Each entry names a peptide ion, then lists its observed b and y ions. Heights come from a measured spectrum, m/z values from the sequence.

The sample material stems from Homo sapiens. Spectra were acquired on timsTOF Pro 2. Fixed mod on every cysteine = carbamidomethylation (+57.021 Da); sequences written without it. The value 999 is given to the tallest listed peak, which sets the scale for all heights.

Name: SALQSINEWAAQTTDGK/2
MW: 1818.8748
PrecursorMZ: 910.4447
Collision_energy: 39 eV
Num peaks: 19
272.160 810 b3
319.161 255 y3
400.219 266 b4
420.209 222 y4
487.251 677 b5
521.257 943 y5
600.335 111 b6
649.315 466 y6
714.378 289 b7
720.352 377 y7
791.389 255 y8
843.421 500 b8
977.469 122 y9
1029.500 555 b9
1100.537 233 b10
1106.511 278 y10
1220.554 999 y11
1333.638 144 y12
1420.670 500 y13

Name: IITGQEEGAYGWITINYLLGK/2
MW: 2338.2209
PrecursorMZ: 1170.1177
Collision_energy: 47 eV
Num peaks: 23
317.218 946 y3
385.245 736 b4
430.302 981 y4
513.303 473 b5
593.366 579 y5
642.346 438 b6
707.409 175 y6
771.388 350 b7
828.410 386 b8
899.447 175 b9
921.540 999 y8
1034.625 368 y9
1062.510 386 b10
1119.532 596 b11
1220.704 175 y10
1277.725 754 y11
1305.611 438 b12
1418.695 175 b13
1440.789 456 y12
1511.826 789 y13
1568.847 631 y14
1632.827 368 b15
1697.890 193 y15

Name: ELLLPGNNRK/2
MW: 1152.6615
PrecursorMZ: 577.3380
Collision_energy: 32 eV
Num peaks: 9
243.134 526 b2
356.218 247 b3
417.257 247 y3
531.300 387 y4
588.321 269 y5
623.376 172 b6
685.374 999 y6
798.458 107 y7
911.542 107 y8

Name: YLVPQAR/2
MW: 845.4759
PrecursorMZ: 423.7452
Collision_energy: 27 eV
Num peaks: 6
246.156 155 y2
277.155 228 b2
374.215 232 y3
471.267 999 y4
570.336 434 y5
683.420 236 y6

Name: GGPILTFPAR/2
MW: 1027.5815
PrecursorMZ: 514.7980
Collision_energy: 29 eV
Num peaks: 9
325.187 265 b4
343.209 614 y3
438.271 746 b5
490.277 132 y4
539.319 566 b6
591.325 951 y5
686.387 120 b7
704.409 999 y6
817.493 156 y7